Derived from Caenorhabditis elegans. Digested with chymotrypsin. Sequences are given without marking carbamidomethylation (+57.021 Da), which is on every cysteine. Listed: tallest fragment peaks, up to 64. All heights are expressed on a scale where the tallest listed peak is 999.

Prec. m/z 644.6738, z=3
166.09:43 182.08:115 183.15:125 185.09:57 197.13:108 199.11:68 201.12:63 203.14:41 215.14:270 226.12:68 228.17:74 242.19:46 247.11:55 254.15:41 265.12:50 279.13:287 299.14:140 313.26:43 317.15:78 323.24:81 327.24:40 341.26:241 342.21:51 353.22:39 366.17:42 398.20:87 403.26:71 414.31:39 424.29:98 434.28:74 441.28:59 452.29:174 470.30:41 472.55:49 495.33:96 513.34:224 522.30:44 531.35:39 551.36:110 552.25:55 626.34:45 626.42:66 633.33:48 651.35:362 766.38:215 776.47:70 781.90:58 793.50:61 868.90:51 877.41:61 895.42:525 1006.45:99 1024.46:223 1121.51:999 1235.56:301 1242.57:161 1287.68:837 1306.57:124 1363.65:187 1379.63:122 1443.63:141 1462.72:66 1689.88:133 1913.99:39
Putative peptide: EIKVVKNPEEDERLAY
Est. probability: 99%
Formula: C85H138N22O29
Error: -0.2 ppm
Cleavages seen: 11 of 15
Order taken from the database: E1-I2, K3-V4, R13-A15
Fragment assignments: 1121.51 [y9+]; 895.42 [y7+]; 651.35 [y5+]; 1235.56 [y10+]; 215.14 [a2+]; 341.26 [IKV internal]; 1024.46 [y8+]; 766.38 [y6+]; 1363.65 [y11+]; 452.29 [b4-H2O+]; 1689.88 [y14+]; 182.08 [y1+]; 551.36 [b5-H2O+]; 1006.45 [y8-H2O+]; 228.17 [KV internal]; 1462.72 [y12+]; 877.41 [y7-H2O+]; 793.50 [b7-H2O+]; 441.28 [VVKN internal]; 552.25 [y9-H2O++]; 342.21 [VKN internal]; 633.33 [y5-H2O+]; 242.19 [IK internal]; 522.30 [y4+]; 470.30 [b4+]; 327.24 [KVV internal]; 353.22 [b3-H2O+]